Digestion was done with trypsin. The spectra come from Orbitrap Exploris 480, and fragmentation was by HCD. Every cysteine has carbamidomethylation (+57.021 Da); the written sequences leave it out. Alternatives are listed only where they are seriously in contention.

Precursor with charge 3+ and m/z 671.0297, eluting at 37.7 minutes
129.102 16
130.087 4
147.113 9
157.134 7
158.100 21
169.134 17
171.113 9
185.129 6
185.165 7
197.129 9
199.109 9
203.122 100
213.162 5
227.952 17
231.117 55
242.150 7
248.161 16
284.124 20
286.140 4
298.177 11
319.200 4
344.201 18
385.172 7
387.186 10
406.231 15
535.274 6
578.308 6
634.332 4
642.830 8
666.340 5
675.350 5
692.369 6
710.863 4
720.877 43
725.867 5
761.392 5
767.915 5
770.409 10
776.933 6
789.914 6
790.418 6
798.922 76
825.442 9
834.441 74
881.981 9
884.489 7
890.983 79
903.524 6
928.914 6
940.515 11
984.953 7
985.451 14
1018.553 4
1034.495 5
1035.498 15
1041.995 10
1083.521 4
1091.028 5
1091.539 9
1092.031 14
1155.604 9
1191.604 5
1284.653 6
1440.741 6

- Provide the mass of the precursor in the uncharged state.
  2010.067 Da, the result of (m/z minus 1.00728) times 3.

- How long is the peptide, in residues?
  The peptide is 19 residues long.

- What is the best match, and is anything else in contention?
  #1 MVLAGVGVEHDRLVESATK | 0.99

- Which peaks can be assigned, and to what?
  129.102	y1-H2O
130.087	y1-NH3
147.113	y1
157.134	internal LA-CO
185.129	internal LA
185.165	internal VL-CO
203.122	a2
213.162	internal VL
231.117	b2
242.150	internal LAG
248.161	y2
286.140	internal GVE
319.200	y3
344.201	b3
387.186	internal VESA
406.231	y4
535.274	y5
578.308	y10^2
642.830	y11^2
692.369	y12^2
720.877	y13^2
770.409	y14^2
789.914	y15-H2O^2
790.418	y15-NH3^2
798.922	y15^2
825.442	y16-H2O^2
834.441	y16^2
881.981	y17-H2O^2
890.983	y17^2
903.524	y8
940.515	y18^2
1018.553	y9
1155.604	y10
1284.653	y11
1440.741	y13

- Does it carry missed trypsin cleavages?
  1, on the C-terminal side of R12.

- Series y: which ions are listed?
  y1, y2, y3, y4, y5, y8, y9, y10, y11, y12, y13, y14, y15, y16, y17 and y18.

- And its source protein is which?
  Mitochondrial-processing peptidase subunit alpha (GW7_16574, G5B6B2, Heterocephalus glaber), residues 343 to 361 (not unique: other genes encoding it, 1).

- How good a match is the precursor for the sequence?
  By calculation the m/z is 671.0262, which means an error of +5.2 ppm.